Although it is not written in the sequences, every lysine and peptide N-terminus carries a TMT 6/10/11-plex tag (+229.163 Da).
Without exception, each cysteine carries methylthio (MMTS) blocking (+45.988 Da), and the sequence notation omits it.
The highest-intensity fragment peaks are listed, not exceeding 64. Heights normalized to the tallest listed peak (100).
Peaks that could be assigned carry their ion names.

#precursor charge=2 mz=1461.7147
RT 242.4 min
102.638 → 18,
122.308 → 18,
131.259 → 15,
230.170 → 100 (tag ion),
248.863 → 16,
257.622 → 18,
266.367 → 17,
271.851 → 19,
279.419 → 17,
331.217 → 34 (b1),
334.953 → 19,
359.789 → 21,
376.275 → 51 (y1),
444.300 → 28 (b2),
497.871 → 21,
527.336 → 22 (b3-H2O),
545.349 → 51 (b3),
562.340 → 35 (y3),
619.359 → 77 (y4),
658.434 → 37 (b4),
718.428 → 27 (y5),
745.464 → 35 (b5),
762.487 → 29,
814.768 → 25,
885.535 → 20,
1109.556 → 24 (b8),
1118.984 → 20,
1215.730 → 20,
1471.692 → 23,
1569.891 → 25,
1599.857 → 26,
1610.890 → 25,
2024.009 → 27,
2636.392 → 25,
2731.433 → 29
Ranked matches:
#1 TLTISQCSLADDAAYQCVVGGEK | 90%
Precursor mass error: +3.4 ppm
From protein: Myosin-binding protein C, cardiac-type (MYBPC3, A0A5F9D9Z5)
Residues: 421-443
Species: Oryctolagus cuniculus
Residues the ladder does not order: Q6-S8, L9-V18, G21-E22

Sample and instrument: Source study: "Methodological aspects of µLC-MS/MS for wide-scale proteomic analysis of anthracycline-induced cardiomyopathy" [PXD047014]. The sample under study is from Oryctolagus cuniculus. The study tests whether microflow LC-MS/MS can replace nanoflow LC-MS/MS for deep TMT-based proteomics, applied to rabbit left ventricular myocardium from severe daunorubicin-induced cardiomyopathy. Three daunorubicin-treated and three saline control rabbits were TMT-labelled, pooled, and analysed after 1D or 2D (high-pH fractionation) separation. Experimental condition: strain: New Zealand White; material: left ventricular myocardium; tmt channels: daunorubicin-treated and saline control, 3 animals each. Proteins were cut into peptides with trypsin. The instrument in this experiment was Q Exactive; ions were fragmented by HCD.